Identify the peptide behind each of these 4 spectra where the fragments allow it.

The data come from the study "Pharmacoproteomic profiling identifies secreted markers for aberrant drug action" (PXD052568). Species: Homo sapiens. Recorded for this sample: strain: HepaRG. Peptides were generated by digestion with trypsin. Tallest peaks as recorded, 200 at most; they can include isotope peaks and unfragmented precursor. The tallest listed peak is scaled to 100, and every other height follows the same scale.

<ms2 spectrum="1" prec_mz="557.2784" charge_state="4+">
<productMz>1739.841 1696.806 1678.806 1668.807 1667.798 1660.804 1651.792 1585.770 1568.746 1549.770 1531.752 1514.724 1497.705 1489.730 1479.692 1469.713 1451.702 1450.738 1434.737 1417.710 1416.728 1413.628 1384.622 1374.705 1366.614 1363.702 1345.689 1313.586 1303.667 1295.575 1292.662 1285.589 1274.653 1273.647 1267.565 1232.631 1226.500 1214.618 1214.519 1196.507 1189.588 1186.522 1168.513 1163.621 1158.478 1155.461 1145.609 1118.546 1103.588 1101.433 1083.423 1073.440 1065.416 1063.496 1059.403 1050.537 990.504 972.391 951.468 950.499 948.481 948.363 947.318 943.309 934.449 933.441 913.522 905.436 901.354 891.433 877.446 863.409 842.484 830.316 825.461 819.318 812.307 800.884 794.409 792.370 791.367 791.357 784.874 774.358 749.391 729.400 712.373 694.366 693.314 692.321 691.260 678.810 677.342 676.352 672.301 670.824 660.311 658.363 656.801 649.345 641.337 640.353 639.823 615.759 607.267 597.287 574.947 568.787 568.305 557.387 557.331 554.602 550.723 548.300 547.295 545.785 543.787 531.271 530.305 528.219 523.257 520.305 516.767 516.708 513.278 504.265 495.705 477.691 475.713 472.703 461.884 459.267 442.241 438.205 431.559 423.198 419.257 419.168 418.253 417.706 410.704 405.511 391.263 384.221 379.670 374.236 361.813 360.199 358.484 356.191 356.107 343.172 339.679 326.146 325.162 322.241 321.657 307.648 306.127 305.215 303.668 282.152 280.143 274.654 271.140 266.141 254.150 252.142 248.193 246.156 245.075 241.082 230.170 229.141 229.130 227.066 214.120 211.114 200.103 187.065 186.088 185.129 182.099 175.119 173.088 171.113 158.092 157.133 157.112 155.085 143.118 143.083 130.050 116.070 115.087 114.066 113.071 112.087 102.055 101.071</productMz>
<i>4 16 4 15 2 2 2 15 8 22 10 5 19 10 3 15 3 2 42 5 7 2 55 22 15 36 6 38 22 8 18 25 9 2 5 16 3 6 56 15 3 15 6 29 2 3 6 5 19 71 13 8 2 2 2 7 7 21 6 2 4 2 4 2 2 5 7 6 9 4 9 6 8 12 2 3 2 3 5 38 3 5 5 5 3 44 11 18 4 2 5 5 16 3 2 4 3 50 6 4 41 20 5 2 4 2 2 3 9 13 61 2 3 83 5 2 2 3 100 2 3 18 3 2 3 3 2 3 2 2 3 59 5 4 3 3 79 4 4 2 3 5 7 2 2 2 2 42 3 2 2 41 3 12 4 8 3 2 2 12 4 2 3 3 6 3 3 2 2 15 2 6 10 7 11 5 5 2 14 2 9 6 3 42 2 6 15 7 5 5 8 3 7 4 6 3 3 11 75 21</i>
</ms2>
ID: [TMTpro]-NEEDAAELVALAQAVNAR and a calcium ion in place of two protons (+37.947 Da), position not fixed by the fragments
Certainty: 90%
Annotated peaks: 101.071 = immonium Q | 102.055 = immonium E | 112.087 = immonium R-NH3 | 115.087 = int(AA-CO) | 143.083 = int(AA) | 143.118 = int(VA-CO) | 157.133 = int(AL-CO) | 158.092 = y1-NH3+ | 171.113 = int(VA) | 175.119 = y1+ | 185.129 = int(AL) | 186.088 = int(NA) | 200.103 = int(AQ) | 214.120 = int(VN) | 227.066 = int(ED-H2O) | 229.130 = y2-NH3+ | 245.075 = int(ED) | 246.156 = y2+ | 271.140 = int(AQA) | 305.215 = intact tag | 343.172 = y3-NH3+ | 356.191 = int(AVNA) | 360.199 = y3+ | 384.221 = int(ALAQ) | 391.263 = a1+ | 419.257 = b1+ | 442.241 = y4-NH3+ | 459.267 = y4+ | 513.278 = y5-NH3+ | 520.305 = a2+ | 530.305 = y5+ | 531.271 = b2-NH3+ | 548.300 = b2+ | 641.337 = y6-NH3+ | 649.345 = a3+ | 658.363 = y6+ | 660.311 = b3-NH3+ | 677.342 = b3+ | 712.373 = y7-NH3+ | 729.400 = y7+ | 774.358 = b4-H2O+ | 792.370 = b4+ | 825.461 = y8-NH3+ | 842.484 = y8+ | 863.409 = b5+ | 913.522 = y9+ | 1073.440 = a7+ | 1083.423 = b7-H2O+ | 1101.433 = b7+ | 1186.522 = a8+ | 1196.507 = b8-H2O+ | 1214.519 = b8+ | 1274.653 = y12-H2O+ | 1285.589 = a9+ | 1292.662 = y12+ | 1295.575 = b9-H2O+ | 1313.586 = b9+ | 1345.689 = y13-H2O+ | 1363.702 = y13+ | 1366.614 = b10-H2O+ | 1384.622 = b10+ | 1416.728 = y14-H2O+ | 1417.710 = y14-NH3+ | 1434.737 = y14+ | 1469.713 = a11+ | 1479.692 = b11-H2O+ | 1497.705 = b11+ | 1531.752 = y15-H2O+ | 1549.770 = y15+ | 1568.746 = b12+ | 1660.804 = y16-H2O+ | 1668.807 = a13+ | 1678.806 = y16+ | 1696.806 = b13+

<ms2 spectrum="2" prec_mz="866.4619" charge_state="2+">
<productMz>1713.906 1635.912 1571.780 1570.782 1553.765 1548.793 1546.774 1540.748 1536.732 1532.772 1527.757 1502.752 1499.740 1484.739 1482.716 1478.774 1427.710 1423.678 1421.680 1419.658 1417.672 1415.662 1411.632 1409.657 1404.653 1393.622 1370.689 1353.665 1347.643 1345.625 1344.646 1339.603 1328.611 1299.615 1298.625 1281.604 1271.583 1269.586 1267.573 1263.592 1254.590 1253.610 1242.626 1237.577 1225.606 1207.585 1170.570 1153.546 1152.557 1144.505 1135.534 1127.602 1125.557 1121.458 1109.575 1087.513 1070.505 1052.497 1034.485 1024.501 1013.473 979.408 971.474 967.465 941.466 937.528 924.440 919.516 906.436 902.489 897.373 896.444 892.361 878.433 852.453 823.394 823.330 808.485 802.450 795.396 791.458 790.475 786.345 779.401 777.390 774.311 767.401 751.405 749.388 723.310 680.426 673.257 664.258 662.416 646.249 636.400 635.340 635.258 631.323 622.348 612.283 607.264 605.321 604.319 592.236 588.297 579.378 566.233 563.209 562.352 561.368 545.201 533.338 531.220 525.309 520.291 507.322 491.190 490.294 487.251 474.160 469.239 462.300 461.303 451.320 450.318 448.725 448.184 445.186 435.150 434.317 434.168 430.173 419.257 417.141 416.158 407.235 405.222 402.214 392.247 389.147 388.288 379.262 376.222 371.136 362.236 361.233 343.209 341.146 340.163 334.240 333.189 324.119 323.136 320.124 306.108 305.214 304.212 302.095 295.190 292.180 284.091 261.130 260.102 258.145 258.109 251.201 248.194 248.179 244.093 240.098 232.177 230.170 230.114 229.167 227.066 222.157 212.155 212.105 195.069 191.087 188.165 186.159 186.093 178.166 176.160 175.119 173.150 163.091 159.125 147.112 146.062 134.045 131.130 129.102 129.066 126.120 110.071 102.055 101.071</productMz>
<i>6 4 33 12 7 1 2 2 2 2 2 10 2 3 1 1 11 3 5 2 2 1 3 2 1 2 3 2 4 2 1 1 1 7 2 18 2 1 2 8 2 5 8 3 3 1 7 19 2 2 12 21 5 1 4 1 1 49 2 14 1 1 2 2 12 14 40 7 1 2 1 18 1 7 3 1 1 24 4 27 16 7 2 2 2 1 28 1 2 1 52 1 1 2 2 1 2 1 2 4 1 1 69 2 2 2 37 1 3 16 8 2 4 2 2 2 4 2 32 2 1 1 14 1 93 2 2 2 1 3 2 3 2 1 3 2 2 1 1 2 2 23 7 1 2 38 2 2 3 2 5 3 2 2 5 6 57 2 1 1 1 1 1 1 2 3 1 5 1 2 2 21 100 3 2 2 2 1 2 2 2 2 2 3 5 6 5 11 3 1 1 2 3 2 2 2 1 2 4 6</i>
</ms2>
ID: [TMTpro]-GQDW[Trp->Kynurenin]EQTQK[TMTpro]
Certainty: 90%
Error: +0.5 ppm | Intensity explained: 61%
Annotated peaks: 101.071 = immonium Q | 102.055 = immonium E | 126.120 = tag reporter | 230.114 = int(QT) | 240.098 = int(EQ-H2O) | 244.093 = int(QD) | 258.109 = int(EQ) | 305.214 = intact tag | 306.108 = int(DW[Trp->Kynurenin]) | 320.124 = int(W[Trp->Kynurenin]E) | 334.240 = a1+ | 362.236 = b1+ | 417.141 = int(DW[Trp->Kynurenin]E-H2O) | 430.173 = int(W[Trp->Kynurenin]EQ-H2O) | 434.168 = int(QDW[Trp->Kynurenin]) | 435.150 = int(DW[Trp->Kynurenin]E) | 448.184 = int(W[Trp->Kynurenin]EQ) | 451.320 = y1+ | 462.300 = a2+ | 490.294 = b2+ | 561.368 = y2-H2O+ | 562.352 = y2-NH3+ | 563.209 = int(QDW[Trp->Kynurenin]E) | 579.378 = y2+ | 588.297 = b3-NH3+ | 605.321 = b3+ | 662.416 = y3-H2O+ | 680.426 = y3+ | 767.401 = a4+ | 777.390 = b4-H2O+ | 790.475 = y4-H2O+ | 791.458 = y4-NH3+ | 795.396 = b4+ | 808.485 = y4+ | 896.444 = a5+ | 906.436 = b5-H2O+ | 919.516 = y5-H2O+ | 924.440 = b5+ | 937.528 = y5+ | 1024.501 = a6+ | 1034.485 = b6-H2O+ | 1052.497 = b6+ | 1125.557 = a7+ | 1127.602 = y6+ | 1135.534 = b7-H2O+ | 1153.546 = b7+ | 1225.606 = y7-NH3+ | 1242.626 = y7+ | 1253.610 = a8+ | 1263.592 = b8-H2O+ | 1281.604 = b8+ | 1353.665 = y8-NH3+ | 1370.689 = y8+

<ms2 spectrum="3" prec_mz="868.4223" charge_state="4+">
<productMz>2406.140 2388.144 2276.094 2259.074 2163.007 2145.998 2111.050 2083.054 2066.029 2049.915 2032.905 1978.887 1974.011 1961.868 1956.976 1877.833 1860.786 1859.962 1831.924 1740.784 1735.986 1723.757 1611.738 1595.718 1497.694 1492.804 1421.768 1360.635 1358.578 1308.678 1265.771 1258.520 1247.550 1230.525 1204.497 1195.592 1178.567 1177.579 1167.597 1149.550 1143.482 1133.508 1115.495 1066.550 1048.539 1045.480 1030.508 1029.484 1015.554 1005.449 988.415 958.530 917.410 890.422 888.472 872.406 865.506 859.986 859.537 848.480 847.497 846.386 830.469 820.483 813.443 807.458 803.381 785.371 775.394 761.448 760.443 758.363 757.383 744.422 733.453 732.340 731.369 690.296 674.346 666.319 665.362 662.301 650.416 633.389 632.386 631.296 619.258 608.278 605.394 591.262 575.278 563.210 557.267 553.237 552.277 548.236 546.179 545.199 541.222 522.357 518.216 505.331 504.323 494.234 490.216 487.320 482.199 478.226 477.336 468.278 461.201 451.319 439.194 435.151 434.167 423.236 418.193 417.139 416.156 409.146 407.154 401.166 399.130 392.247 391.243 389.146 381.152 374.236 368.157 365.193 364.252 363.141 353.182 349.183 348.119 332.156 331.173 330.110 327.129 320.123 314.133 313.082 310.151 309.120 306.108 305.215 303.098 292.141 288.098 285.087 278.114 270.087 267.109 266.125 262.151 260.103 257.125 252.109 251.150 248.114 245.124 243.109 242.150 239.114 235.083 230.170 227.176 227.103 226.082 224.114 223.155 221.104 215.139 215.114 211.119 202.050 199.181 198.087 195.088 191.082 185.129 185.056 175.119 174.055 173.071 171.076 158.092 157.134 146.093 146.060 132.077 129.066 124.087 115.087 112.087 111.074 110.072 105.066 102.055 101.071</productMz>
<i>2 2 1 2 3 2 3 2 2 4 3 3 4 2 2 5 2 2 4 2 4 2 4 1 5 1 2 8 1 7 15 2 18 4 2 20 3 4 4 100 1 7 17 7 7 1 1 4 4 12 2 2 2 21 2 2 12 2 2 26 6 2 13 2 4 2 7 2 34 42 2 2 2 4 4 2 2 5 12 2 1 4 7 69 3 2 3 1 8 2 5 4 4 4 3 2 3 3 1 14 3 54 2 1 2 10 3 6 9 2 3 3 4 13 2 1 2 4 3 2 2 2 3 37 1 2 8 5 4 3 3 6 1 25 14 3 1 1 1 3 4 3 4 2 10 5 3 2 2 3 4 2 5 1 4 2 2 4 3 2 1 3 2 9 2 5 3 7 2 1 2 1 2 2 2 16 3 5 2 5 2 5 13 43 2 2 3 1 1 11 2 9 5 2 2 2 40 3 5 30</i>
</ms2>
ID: [TMTpro]-SLQQSW[Dioxidation]ELLATHENHLNQDDTVPESSR
Certainty: 90%
Error: -2.0 ppm | Intensity explained: 66%
Annotated peaks: 101.071 = immonium Q | 102.055 = immonium E | 110.072 = immonium H | 111.074 = immonium H iso1 | 112.087 = immonium R-NH3 | 157.134 = int(LA-CO) | 158.092 = y1-NH3+ | 175.119 = y1+ | 185.129 = int(LA) | 199.181 = int(LL-CO) | 211.119 = int(TH-CO) | 215.114 = int(NQ-CO) | 221.104 = int(TH-H2O) | 223.155 = int(HL-CO) | 224.114 = int(NH-CO) | 227.103 = int(PE) | 227.176 = int(LL) | 239.114 = int(TH) | 242.150 = int(LQ) | 243.109 = int(NQ) | 245.124 = y2-NH3+ | 251.150 = int(HL) | 252.109 = int(NH) | 257.125 = int(QQ) | 262.151 = y2+ | 267.109 = int(HE) | 278.114 = int(SW[Dioxidation]-CO) | 288.098 = int(SW[Dioxidation]-H2O) | 292.141 = int(ATH-H2O) | 305.215 = intact tag | 306.108 = int(SW[Dioxidation]) | 310.151 = int(ATH) | 314.133 = int(PES) | 320.123 = int(W[Dioxidation]E-CO) | 330.110 = int(W[Dioxidation]E-H2O) | 331.173 = y3-H2O+ | 332.156 = y3-NH3+ | 348.119 = int(W[Dioxidation]E) | 349.183 = y3+ | 363.141 = int(HEN-H2O) | 364.252 = a1+ | 365.193 = int(NHL) | 368.157 = int(THE) | 381.152 = int(HEN) | 392.247 = b1+ | 401.166 = int(PESS) | 416.156 = int(QSW[Dioxidation]-H2O) | 417.139 = int(SW[Dioxidation]E-H2O) | 423.236 = int(LATH) | 434.167 = int(QSW[Dioxidation]) | 435.151 = int(SW[Dioxidation]E) | 439.194 = int(ATHE) | 461.201 = y4-NH3+ | 477.336 = a2+ | 478.226 = y4+ | 482.199 = int(THEN) | 487.320 = b2-H2O+ | 494.234 = int(ENHL) | 505.331 = b2+ | 548.236 = int(SW[Dioxidation]EL) | 557.267 = y5-H2O+ | 563.210 = int(QSW[Dioxidation]E) | 575.278 = y5+ | 605.394 = a3+ | 633.389 = b3+ | 674.346 = y6+ | 733.453 = a4+ | 744.422 = b4-NH3+ | 757.383 = y7-H2O+ | 758.363 = y7-NH3+ | 761.448 = b4+ | 775.394 = y7+ | 820.483 = a5+ | 830.469 = b5-H2O+ | 848.480 = b5+ | 872.406 = y8-H2O+ | 890.422 = y8+ | 988.415 = y9-NH3+ | 1005.449 = y9+ | 1048.539 = b6-H2O+ | 1066.550 = b6+ | 1115.495 = y10-H2O+ | 1133.508 = y10+ | 1167.597 = a7+ | 1177.579 = b7-H2O+ | 1178.567 = b7-NH3+ | 1195.592 = b7+ | 1230.525 = y11-NH3+ | 1247.550 = y11+ | 1308.678 = b8+ | 1360.635 = y12+ | 1421.768 = b9+ | 1492.804 = b10+ | 1497.694 = y13+ | 1611.738 = y14+ | 1723.757 = y15-NH3+ | 1740.784 = y15+ | 1859.962 = b13+ | 1877.833 = y16+ | 1956.976 = b14-NH3+ | 1961.868 = y17-NH3+ | 1978.887 = y17+ | 2032.905 = y18-NH3+ | 2049.915 = y18+ | 2083.054 = a15+ | 2111.050 = b15+ | 2145.998 = y19-NH3+ | 2163.007 = y19+ | 2259.074 = y20-NH3+ | 2276.094 = y20+

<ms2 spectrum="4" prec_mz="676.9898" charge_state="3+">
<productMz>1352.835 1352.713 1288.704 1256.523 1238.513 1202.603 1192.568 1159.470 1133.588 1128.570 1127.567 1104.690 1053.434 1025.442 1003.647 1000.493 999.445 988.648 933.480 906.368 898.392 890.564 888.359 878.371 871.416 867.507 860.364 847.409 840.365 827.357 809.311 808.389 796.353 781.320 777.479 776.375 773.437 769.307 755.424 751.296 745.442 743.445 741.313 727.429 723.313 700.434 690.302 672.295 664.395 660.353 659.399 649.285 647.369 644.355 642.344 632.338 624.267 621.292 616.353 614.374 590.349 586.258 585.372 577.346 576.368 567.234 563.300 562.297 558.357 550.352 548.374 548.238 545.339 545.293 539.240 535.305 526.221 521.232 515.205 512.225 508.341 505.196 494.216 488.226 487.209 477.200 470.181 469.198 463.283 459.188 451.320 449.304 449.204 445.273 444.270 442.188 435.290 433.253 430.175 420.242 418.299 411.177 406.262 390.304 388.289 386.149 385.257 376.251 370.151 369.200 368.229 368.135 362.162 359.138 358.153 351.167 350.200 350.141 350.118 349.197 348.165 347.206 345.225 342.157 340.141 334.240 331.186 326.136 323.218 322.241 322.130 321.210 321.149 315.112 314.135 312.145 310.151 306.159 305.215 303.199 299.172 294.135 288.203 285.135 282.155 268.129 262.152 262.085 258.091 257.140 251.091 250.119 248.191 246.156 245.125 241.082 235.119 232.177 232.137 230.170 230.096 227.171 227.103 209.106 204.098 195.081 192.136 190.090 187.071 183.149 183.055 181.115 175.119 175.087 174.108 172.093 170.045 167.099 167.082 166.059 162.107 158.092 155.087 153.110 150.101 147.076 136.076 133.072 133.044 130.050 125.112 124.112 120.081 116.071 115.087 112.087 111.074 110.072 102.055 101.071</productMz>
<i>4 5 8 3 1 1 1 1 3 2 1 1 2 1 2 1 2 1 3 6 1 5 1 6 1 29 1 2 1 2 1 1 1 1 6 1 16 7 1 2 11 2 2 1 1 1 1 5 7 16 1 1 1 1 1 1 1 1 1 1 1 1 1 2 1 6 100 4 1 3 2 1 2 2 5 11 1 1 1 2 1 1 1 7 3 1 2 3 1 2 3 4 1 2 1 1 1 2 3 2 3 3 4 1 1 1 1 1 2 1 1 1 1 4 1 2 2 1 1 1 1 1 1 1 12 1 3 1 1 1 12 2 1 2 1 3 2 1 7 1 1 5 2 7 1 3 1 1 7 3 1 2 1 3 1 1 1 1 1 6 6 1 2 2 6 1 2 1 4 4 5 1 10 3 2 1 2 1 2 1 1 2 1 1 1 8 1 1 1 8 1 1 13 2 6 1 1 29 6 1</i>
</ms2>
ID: [TMTpro]-EEPIPC[Carbamidomethyl]TAHW[Oxidation]HFGQ
Certainty: 75%
Lower-ranked matches: other (25%)
Annotated peaks: 101.071 = immonium Q | 102.055 = immonium E | 110.072 = immonium H | 111.074 = immonium H iso1 | 120.081 = immonium F | 133.044 = immonium C(cam) | 147.076 = y1+ | 187.071 = y2-NH3+ | 204.098 = y2+ | 227.103 = int(EP) | 230.096 = int(PC[Carbamidomethyl]-CO) | 257.140 = int(HF-CO) | 258.091 = int(PC[Carbamidomethyl]) | 262.085 = int(C[Carbamidomethyl]T) | 285.135 = int(HF) | 305.215 = intact tag | 310.151 = int(TAH) | 312.145 = int(HW[Oxidation]-CO) | 340.141 = int(HW[Oxidation]) | 342.157 = int(HFG) | 351.167 = y3+ | 359.138 = int(PC[Carbamidomethyl]T) | 406.262 = a1+ | 411.177 = int(AHW[Oxidation]) | 430.175 = int(PC[Carbamidomethyl]TA) | 470.181 = int(C[Carbamidomethyl]TAH) | 477.200 = int(HW[Oxidation]H) | 487.209 = int(W[Oxidation]HF) | 488.226 = y4+ | 512.225 = int(TAHW[Oxidation]) | 535.305 = a2+ | 545.293 = b2-H2O+ | 548.238 = int(AHW[Oxidation]H) | 563.300 = b2+ | 567.234 = int(PC[Carbamidomethyl]TAH) | 624.267 = int(HW[Oxidation]HF) | 642.344 = b3-H2O+ | 660.353 = b3+ | 690.302 = y5+ | 745.442 = a4+ | 755.424 = b4-H2O+ | 769.307 = int(PC[Carbamidomethyl]TAHW[Oxidation]) | 773.437 = b4+ | 827.357 = y6+ | 898.392 = y7+ | 999.445 = y8+ | 1159.470 = y9+ | 1202.603 = b8+ | 1238.513 = y10-H2O+ | 1256.523 = y10+